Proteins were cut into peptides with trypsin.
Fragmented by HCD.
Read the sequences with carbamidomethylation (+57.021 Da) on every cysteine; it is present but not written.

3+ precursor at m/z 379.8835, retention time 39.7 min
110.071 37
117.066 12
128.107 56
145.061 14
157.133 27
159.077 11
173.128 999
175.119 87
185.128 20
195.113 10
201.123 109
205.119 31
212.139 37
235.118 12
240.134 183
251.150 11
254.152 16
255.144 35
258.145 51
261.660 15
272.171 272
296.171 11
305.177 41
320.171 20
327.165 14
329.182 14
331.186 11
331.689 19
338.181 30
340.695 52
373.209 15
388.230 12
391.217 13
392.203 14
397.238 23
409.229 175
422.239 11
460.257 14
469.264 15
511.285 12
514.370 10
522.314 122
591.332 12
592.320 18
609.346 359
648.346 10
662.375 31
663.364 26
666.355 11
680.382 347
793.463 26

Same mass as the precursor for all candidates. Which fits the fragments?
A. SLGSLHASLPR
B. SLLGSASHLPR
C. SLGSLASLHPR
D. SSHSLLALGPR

Answer: C
The matched b and y ions number 10 for A, 10 for B, 15 for C and 2 for D.

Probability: 99%
Marked peaks:
- 110.071: imm(H)
- 117.066: int GS-CO
- 145.061: int GS
- 157.133: int LA-CO
- 159.077: int AS
- 173.128: a2
- 175.119: y1
- 185.128: int LA
- 201.123: b2
- 205.119: y3++
- 235.118: int HP
- 240.134: b3-H2O
- 251.150: int LH
- 255.144: y2-NH3
- 258.145: b3
- 261.660: y4++
- 272.171: y2
- 296.171: y5-H2O++
- 305.177: y5++
- 320.171: int SLH-H2O
- 327.165: b4-H2O
- 329.182: int GSLA
- 331.689: y6-H2O++
- 338.181: int SLH
- 340.695: y6++
- 388.230: y7-H2O++
- 391.217: y3-H2O
- 392.203: y3-NH3
- 397.238: y7++
- 409.229: y3
- 460.257: y9-H2O++
- 469.264: y9++
- 511.285: b6-H2O
- 522.314: y4
- 591.332: y5-H2O
- 592.320: y5-NH3
- 609.346: y5
- 662.375: y6-H2O
- 680.382: y6
- 793.463: y7